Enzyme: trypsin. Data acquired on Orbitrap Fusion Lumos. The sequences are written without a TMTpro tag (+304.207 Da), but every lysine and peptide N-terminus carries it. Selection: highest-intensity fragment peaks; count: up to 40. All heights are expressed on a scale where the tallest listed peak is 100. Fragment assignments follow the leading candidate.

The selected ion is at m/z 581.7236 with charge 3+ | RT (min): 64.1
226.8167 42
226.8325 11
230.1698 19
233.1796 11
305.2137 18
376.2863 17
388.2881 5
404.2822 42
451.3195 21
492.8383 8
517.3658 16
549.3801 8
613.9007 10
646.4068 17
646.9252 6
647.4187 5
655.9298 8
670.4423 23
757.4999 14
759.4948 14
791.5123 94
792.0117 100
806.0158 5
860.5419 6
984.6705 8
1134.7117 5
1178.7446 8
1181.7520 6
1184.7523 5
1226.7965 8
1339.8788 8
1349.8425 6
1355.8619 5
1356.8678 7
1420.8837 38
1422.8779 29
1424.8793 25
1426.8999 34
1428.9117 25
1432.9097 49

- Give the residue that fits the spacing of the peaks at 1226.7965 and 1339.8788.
  The observed gap, 113.0823, agrees with the residue mass of leucine or isoleucine (L/I), 113.0841.

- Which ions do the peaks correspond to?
  y1 +K (451.3195), y3 +TK (984.6705), y3²⁺ (492.8383), y4²⁺ +L (549.3801), y5 +E (1226.7965), y5²⁺ (613.9007), y6 +I (1339.8788), y6²⁺ (670.4423), b1 +V (404.2822), b2 +I (517.3658), b3 +E (646.4068), b4 +L (759.4948), b5 +T (860.5419), b6²⁺ +K (646.9252), a1 (376.2863), intact tag (305.2137)

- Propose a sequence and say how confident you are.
    VIELTKK: firm

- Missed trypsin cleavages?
  The missed-cleavage count is 1, with no cut after K6.

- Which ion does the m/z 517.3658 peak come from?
  The peak at m/z 517.3658 is b2: the first 2 residues (VI), charge 1+.